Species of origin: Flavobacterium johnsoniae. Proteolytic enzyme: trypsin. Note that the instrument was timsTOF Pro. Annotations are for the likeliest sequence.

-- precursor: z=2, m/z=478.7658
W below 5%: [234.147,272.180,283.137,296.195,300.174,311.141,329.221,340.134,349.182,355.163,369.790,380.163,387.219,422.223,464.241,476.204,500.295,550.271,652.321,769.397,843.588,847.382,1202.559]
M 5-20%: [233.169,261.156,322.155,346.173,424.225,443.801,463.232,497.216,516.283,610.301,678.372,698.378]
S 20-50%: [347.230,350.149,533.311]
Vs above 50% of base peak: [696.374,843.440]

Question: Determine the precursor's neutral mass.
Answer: 955.517 Da = 2 × (m/z − 1.00728).

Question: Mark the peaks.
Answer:
234.147	y2 +SK
347.230	y3 +L
533.311	y4 +W
696.374	y5 +Y
843.440	y6 +F
422.223	y6^2
261.156	b2 +LF
424.225	b3 +Y
610.301	b4 +W
329.221	y3-H2O
516.283	y4-NH3
678.372	y5-H2O
233.169	a2
300.174	int(WL)
311.141	int(FY)
322.155	int(YW-CO)
350.149	int(YW)
463.232	int(YWL)
497.216	int(FYW)
550.271	int(YWLS)

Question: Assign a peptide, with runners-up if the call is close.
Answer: LFYWLSK, probability 99%

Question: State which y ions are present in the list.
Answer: y2, y3, y4, y5 and y6.

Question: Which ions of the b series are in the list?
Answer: b2, b3 and b4.